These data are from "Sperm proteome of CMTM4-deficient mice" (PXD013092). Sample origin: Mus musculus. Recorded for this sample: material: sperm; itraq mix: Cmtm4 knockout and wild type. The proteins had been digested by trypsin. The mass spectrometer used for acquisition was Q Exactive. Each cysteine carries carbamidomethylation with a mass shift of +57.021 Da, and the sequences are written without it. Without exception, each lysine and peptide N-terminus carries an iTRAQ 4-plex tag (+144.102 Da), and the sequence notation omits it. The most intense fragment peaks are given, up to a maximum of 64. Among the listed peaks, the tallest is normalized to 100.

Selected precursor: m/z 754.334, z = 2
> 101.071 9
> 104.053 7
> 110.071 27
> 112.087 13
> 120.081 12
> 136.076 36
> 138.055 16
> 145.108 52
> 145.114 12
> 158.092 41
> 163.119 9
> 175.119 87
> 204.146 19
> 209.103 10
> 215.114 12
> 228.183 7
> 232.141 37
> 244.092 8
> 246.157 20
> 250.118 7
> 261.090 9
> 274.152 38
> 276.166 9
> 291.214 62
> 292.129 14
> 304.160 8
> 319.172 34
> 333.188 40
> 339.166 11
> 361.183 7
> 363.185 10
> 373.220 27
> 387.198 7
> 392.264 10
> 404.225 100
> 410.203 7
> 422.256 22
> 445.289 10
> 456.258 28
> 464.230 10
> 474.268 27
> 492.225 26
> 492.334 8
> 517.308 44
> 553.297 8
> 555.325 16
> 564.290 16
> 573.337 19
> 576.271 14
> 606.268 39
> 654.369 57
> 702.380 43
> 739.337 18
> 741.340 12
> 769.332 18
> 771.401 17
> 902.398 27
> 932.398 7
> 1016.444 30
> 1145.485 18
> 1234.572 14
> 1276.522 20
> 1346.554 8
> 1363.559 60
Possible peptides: {"SMENYYQESGR": 0.99}
Modifications: only the fixed ones
Elemental formula: C60[13C]3H94N17[15N]O23S
Monoisotopic mass: 1506.6531 Da
Share of listed intensity explained: 41%
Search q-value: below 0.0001
Organism: Mus musculus
Neutral mass: 1506.653 Da
Order taken from the database: Q7-E8
Marked peaks:
  175.12 y1
  319.17 y3
  576.27 y5
  739.34 y6
  902.40 y7
  1016.44 y8
  1145.49 y9
  232.14 b1
  363.19 b2
  492.23 b3
  606.27 b4
  769.33 b5
  932.40 b6
  1276.52 b9
  158.09 y1-NH3
  215.11 y2-NH3
  204.15 a1
  464.23 a3
  741.34 a5
  101.07 immonium Q
  104.05 immonium M
  112.09 immonium R-NH3
  136.08 immonium Y
  145.11 cleaved tag